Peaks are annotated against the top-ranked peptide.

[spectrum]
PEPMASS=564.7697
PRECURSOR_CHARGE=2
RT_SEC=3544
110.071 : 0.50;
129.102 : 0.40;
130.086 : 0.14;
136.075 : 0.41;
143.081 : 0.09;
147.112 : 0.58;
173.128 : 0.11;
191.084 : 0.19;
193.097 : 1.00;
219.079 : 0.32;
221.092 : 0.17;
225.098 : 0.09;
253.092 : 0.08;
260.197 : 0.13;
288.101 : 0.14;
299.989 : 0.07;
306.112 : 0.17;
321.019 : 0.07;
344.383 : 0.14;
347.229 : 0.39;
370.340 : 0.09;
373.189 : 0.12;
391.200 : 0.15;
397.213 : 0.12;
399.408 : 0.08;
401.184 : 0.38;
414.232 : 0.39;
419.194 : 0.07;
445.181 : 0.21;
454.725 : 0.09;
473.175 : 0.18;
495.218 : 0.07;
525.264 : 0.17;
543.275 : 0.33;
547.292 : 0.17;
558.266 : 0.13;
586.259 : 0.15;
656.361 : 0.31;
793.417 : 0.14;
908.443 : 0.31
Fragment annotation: y1 +K at 147.11, y4 +LN(-nh3)G at 414.23, y5 +E at 543.28, y6 +L at 656.36, y7 +H at 793.42, y7(2+) at 397.21, y8 +D at 908.44, y8(2+) at 454.73, b2 +GY at 221.09, b4 +DH at 473.18, b5 +L at 586.26, y1-18 at 129.10, y1-17 at 130.09, y5-18 at 525.26, a2 at 193.10, a4 at 445.18, a5 at 558.27, DH-28 internal at 225.10, DH internal at 253.09, DHLE internal at 495.22, imm(H) at 110.07, imm(Y) at 136.08
Best hit: GYDHLELN(-nh3)GK
How sure: 70%
Other possibilities: none close
Neutral mass: 1127.525 Da

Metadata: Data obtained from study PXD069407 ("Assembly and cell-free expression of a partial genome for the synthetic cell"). The sample: material: cell-free expression reaction (PURE system); time: 16 h at 37 °C; extract: tryptic digest. Digested with trypsin. These spectra were measured on Q Exactive.